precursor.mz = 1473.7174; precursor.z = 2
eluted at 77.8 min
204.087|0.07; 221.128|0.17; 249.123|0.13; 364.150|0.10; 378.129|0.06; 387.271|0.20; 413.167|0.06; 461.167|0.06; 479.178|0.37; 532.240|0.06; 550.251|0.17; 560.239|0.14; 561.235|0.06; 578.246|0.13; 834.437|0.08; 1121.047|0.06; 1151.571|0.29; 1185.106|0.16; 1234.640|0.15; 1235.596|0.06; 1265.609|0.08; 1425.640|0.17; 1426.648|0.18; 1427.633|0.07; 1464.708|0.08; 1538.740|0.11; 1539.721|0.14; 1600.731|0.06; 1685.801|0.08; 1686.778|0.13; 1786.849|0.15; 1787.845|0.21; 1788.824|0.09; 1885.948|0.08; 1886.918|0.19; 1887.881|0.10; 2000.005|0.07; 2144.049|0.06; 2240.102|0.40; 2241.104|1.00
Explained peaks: no assignments
Peptide: no peptide assigned

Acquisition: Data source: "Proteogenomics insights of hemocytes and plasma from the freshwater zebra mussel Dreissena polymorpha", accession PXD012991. Species: Dreissena polymorpha. The peptides come from proteins digested with trypsin. The instrument was Q Exactive.